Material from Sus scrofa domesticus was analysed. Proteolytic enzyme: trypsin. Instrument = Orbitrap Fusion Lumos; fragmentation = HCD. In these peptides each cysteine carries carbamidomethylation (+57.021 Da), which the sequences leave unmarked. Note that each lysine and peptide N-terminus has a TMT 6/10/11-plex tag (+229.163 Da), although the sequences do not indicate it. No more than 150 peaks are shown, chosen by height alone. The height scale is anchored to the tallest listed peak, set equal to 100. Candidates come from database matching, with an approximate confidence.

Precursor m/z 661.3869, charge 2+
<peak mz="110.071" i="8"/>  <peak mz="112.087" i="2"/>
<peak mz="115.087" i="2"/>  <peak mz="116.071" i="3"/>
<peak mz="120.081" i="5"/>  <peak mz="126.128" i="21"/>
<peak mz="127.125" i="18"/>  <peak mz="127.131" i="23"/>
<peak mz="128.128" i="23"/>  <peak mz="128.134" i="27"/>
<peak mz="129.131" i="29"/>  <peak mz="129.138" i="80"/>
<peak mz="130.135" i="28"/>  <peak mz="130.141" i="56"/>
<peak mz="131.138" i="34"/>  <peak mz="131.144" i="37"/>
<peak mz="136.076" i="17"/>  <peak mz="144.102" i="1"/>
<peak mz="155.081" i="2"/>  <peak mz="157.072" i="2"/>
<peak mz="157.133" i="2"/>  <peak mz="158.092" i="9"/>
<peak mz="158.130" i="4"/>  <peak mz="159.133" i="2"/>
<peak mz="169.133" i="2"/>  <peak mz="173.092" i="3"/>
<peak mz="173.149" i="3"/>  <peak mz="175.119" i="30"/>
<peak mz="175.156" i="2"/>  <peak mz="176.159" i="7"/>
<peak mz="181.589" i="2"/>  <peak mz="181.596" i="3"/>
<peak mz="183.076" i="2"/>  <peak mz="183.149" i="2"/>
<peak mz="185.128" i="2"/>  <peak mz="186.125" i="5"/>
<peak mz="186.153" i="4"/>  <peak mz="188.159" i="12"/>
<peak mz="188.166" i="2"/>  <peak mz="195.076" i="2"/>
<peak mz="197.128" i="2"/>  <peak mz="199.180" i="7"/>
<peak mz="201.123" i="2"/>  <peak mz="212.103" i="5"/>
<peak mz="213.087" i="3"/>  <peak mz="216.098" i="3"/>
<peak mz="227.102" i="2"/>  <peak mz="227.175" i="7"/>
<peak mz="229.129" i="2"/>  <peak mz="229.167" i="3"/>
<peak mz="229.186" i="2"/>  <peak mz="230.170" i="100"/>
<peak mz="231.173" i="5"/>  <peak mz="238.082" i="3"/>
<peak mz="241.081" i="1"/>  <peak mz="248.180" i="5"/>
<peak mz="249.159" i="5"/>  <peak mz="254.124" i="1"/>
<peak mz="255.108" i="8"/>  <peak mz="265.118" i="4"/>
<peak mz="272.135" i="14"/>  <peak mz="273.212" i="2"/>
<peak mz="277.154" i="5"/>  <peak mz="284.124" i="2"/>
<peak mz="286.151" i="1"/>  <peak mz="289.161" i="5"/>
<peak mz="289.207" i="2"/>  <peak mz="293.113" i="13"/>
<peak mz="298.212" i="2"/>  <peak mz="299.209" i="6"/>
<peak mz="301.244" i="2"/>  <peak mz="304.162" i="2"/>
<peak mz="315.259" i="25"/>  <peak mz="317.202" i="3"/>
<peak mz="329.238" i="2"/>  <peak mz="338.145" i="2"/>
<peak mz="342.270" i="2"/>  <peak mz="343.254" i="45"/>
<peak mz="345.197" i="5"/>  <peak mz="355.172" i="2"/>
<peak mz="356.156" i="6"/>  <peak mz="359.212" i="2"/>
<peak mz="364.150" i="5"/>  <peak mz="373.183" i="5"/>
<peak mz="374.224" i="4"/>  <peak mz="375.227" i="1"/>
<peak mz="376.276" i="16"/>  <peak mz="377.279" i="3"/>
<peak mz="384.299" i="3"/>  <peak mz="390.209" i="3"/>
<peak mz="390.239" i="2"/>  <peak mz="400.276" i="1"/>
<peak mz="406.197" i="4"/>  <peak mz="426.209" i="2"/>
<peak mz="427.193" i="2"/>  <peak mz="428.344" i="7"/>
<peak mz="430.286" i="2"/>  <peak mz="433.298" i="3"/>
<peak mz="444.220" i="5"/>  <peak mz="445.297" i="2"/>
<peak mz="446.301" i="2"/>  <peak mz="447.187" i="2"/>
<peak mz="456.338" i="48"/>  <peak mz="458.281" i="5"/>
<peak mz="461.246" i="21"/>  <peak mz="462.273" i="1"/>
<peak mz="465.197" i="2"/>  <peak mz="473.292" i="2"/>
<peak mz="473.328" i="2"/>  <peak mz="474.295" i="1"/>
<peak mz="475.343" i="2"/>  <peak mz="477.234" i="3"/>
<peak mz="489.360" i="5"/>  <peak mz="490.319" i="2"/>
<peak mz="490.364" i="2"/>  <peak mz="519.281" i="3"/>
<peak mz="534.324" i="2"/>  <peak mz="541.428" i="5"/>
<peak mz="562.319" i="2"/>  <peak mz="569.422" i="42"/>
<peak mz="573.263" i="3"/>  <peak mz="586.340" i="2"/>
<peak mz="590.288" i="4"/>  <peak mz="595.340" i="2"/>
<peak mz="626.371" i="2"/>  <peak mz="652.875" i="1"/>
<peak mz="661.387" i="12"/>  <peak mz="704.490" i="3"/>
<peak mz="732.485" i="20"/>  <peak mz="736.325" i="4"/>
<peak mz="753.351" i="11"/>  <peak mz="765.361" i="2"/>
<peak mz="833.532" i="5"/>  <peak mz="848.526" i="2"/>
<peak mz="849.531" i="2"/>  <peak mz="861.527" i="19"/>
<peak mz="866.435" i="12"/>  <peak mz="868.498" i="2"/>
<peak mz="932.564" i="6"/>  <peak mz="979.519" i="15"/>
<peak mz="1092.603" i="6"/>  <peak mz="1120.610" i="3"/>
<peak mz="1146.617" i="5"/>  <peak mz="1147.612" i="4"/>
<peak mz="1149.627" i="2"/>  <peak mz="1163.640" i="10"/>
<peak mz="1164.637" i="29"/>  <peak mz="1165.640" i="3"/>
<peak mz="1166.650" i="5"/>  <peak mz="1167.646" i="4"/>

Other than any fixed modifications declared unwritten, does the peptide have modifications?
No, there is none to report.

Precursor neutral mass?
1320.759 Da, which is the difference m/z − 1.00728 multiplied by 2.

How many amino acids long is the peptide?
Peptide length = 9 residues.

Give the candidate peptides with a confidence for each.
LLIYEATNR (0.99)

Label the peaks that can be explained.
* 112.087 = immonium R-NH3
* 126.128 = tag reporter
* 127.125 = tag reporter
* 127.131 = tag reporter
* 128.128 = tag reporter
* 128.134 = tag reporter
* 129.131 = tag reporter
* 129.138 = tag reporter
* 130.135 = tag reporter
* 130.141 = tag reporter
* 131.138 = tag reporter
* 131.144 = tag reporter
* 136.076 = immonium Y
* 155.081 = AT-H2O internal
* 158.092 = y1-NH3
* 173.092 = AT internal
* 175.119 = y1
* 199.180 = LI-CO internal
* 216.098 = TN internal
* 227.175 = LI internal
* 230.170 = intact tag
* 231.173 = intact tag isotope
* 249.159 = IY-CO internal
* 265.118 = YE-CO internal
* 272.135 = y2-NH3
* 277.154 = IY internal
* 289.161 = y2
* 293.113 = YE internal
* 315.259 = a1
* 343.254 = b1
* 364.150 = YEA internal
* 373.183 = y3-NH3
* 390.209 = y3
* 390.239 = LIY internal
* 406.197 = IYE internal
* 428.344 = a2
* 444.220 = y4-NH3
* 456.338 = b2
* 461.246 = y4
* 465.197 = YEAT internal
* 477.234 = IYEA internal
* 519.281 = LIYE internal
* 541.428 = a3
* 569.422 = b3
* 573.263 = y5-NH3
* 590.288 = y5
* 652.875 = prec-NH3++
* 661.387 = prec++
* 704.490 = a4
* 732.485 = b4
* 736.325 = y6-NH3
* 753.351 = y6
* 833.532 = a5
* 861.527 = b5
* 866.435 = y7
* 932.564 = b6
* 979.519 = y8